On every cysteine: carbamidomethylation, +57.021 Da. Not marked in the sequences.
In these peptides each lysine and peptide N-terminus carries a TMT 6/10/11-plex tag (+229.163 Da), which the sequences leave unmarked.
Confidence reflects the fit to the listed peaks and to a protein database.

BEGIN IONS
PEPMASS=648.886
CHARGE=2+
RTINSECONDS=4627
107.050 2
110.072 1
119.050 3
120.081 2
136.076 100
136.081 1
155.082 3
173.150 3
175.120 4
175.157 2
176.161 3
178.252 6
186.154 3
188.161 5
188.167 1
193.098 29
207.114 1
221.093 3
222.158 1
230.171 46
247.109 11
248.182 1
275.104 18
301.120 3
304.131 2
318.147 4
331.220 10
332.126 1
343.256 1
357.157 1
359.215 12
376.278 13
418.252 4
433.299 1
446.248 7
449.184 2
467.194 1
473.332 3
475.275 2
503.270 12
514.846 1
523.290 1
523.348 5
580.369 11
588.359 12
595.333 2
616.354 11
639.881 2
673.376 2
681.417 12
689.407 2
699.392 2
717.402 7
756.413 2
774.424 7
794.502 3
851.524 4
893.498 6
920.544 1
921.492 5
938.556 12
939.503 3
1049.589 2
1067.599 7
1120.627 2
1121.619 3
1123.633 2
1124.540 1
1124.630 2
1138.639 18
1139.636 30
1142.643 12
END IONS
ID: ESGLTGFK (confidence 99%)
Modified residues: only the fixed ones; Formula: C53[13C]8H99N11[15N]2O17; Calculated mass: 1295.7491 Da; Explained intensity: 41%; Cleavages seen: 7 of 7; Species: Desulfitobacterium hafniense; Measured neutral mass: 1295.757 Da
Assigned peaks: 230.17 cleaved tag, 376.28 y1, 359.22 b1, 588.36 a4, 938.56 y7, 681.42 y4, 503.27 b3, 616.35 b4, 580.37 y3, 331.22 a1, 774.42 b6, 717.40 b5, 446.25 b2, 893.50 a7, 921.49 b7, 523.35 y2, 418.25 a2, 851.52 y6, 794.50 y5, 475.28 a3, 699.39 b5-H2O, 756.41 b6-H2O, 639.88 p-H2O++, 120.08 imm(F), 689.41 a5, 920.54 y7-H2O

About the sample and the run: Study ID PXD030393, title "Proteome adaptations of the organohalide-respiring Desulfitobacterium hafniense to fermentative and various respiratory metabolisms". The analysed material came from Desulfitobacterium hafniense DCB-2. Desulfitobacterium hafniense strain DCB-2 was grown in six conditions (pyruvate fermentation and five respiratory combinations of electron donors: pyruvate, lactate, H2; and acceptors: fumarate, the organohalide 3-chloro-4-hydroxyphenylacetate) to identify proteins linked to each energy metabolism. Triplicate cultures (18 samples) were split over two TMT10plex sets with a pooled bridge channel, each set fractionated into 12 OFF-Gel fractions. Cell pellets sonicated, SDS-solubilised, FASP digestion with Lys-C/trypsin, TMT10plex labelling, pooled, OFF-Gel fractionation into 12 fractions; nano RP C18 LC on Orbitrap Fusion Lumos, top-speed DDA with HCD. The digesting enzyme was trypsin. Recorded with HCD fragmentation (instrument: Orbitrap Fusion Lumos).